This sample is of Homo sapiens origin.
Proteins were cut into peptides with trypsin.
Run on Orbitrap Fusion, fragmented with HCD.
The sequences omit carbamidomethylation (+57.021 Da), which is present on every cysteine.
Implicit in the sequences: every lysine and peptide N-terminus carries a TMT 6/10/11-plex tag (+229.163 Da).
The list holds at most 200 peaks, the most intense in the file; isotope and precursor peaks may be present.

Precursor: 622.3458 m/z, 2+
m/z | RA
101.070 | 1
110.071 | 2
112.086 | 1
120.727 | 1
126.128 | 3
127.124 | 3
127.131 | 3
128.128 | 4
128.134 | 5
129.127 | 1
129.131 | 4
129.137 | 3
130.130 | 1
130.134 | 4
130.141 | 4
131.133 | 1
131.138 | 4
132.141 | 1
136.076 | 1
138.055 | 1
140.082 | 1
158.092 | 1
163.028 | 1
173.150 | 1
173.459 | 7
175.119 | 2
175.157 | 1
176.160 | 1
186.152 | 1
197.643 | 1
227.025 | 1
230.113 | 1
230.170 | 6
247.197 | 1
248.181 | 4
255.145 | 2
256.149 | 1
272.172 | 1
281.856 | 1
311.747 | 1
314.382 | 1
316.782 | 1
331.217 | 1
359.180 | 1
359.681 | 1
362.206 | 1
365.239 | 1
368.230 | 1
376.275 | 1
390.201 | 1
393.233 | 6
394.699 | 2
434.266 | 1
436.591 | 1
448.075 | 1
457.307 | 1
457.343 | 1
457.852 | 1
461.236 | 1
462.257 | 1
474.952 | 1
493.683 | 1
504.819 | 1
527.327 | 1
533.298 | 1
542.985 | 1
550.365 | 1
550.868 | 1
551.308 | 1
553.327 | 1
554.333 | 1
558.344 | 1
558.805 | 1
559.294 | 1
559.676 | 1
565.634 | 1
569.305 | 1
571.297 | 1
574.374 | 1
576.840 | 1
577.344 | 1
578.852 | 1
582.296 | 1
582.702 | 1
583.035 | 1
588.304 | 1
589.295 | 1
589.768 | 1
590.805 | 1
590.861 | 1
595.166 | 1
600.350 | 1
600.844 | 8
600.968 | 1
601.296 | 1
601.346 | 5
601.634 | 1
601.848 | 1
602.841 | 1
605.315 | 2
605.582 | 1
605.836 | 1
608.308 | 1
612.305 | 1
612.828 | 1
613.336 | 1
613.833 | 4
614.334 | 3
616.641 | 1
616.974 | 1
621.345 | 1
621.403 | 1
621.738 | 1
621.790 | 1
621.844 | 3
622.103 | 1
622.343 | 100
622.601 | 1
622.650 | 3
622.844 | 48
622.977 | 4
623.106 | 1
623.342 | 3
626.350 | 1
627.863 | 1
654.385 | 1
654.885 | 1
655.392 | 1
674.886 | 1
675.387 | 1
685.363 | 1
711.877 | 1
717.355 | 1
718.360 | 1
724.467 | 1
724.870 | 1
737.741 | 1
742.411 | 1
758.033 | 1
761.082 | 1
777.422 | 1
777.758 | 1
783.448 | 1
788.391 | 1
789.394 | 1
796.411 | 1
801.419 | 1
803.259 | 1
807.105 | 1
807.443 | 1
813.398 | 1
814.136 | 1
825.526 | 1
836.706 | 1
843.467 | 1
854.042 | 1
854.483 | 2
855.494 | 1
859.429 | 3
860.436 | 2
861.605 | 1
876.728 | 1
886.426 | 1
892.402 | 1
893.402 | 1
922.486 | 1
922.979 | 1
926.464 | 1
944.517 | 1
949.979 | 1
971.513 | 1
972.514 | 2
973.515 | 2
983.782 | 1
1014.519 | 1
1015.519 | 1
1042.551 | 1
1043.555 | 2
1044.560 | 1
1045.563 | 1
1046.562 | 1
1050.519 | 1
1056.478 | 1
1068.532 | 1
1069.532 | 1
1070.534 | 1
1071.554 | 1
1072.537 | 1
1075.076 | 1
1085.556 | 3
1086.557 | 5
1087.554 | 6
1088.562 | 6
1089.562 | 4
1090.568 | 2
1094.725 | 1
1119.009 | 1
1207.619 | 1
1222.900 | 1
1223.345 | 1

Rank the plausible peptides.
- CAQQAALPR	very strong, 99%

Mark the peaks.
| m/z | ion |
|---|---|
| 101.070 | imm(Q) |
| 112.086 | imm(R-NH3) |
| 126.128 | reporter ion |
| 127.124 | reporter ion |
| 127.131 | reporter ion |
| 128.128 | reporter ion |
| 128.134 | reporter ion |
| 129.127 | reporter ion |
| 129.131 | reporter ion |
| 129.137 | reporter ion |
| 130.130 | reporter ion |
| 130.134 | reporter ion |
| 130.141 | reporter ion |
| 131.133 | reporter ion |
| 131.138 | reporter ion |
| 132.141 | reporter ion isotope |
| 158.092 | y1-NH3 |
| 175.119 | y1 |
| 230.170 | whole tag |
| 255.145 | y2-NH3 |
| 256.149 | y2-NH3 isotope |
| 272.172 | y2 |
| 362.206 | a1 |
| 368.230 | y3-NH3 |
| 390.201 | b1 |
| 461.236 | b2 |
| 527.327 | y5 |
| 589.295 | b3 |
| 613.336 | p-H2O^2+ |
| 613.833 | p-NH3^2+ |
| 614.334 | p-NH3^2+ isotope |
| 622.343 | p^2+ |
| 622.844 | p^2+ isotope |
| 623.342 | p^2+ 2nd isotope |
| 717.355 | b4 |
| 718.360 | b4 isotope |
| 783.448 | y7 |
| 788.391 | b5 |
| 789.394 | b5 isotope |
| 854.483 | y8 |
| 855.494 | y8 isotope |
| 859.429 | b6 |
| 860.436 | b6 isotope |
| 944.517 | a7 |
| 972.514 | b7 |
| 973.515 | b7 isotope |

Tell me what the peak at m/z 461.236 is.
You are looking at b2 at m/z 461.236, which corresponds to the first 2 residues (CA), charge 1+.

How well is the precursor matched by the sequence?
Referenced to the computed m/z of 622.3426, the error is +5.2 ppm.

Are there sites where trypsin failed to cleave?
Missed sites: 0.

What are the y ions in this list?
y1, y2, y5, y7 and y8.